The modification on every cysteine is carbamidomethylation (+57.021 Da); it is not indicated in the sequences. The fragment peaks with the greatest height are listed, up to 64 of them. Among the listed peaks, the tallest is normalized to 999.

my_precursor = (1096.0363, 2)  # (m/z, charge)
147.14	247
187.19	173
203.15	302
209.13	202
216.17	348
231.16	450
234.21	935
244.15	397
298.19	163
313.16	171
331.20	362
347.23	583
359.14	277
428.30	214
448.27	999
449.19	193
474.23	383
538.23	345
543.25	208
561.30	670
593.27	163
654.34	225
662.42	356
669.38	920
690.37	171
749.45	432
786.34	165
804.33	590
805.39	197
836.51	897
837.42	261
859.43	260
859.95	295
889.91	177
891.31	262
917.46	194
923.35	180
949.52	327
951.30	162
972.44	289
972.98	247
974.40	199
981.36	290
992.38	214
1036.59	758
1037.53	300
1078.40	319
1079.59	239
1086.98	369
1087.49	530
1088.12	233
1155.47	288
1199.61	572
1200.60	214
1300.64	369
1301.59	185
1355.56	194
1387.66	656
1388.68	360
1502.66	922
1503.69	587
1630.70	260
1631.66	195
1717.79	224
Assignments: 147.14 y1 | 234.21 y2 | 347.23 y3 | 448.27 y4 | 662.42 y6 | 749.45 y7 | 836.51 y8 | 949.52 y9 | 1036.59 y10 | 1199.61 y11 | 1300.64 y12 | 1387.66 y13 | 1502.66 y14 | 1717.79 y16 | 859.95 y16++ | 231.16 b2 | 359.14 b3 | 474.23 b4 | 804.33 b7 | 891.31 b8 | 992.38 b9 | 1155.47 b10 | 1355.56 b12 | 1630.70 b15 | 216.17 y2-H2O | 543.25 b5-H2O | 786.34 b7-H2O | 974.40 b9-H2O | 203.15 a2 | 331.20 a3 | 561.30 y5 or b5 | 1087.49 precursor-H2O++ | 449.19 y4 isotope | 805.39 b7 isotope | 837.42 y8 isotope | 1037.53 y10 isotope | 1200.60 y11 isotope | 1301.59 y12 isotope | 1388.68 y13 isotope | 1503.69 y14 isotope | 1631.66 b15 isotope
Peptide matches:
  TEQDSKDSTYSLSSTLTLSK: 99%
Molecular formula: C91H151N23O39 | Precursor error: +1.9 ppm | Matched intensity: 73% | Backbone bonds with an ion: 17 of 19 | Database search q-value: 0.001 | Termini: one end was not made by the enzyme

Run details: The biological source of the sample is Homo sapiens. Sample details: material: cervical cytology cells (ThinPrep liquid-based sample); method: Orbitrap Fusion Lumos, DDA. Proteins were digested with trypsin. MS2 resolution: low (0.5 m/z tolerance).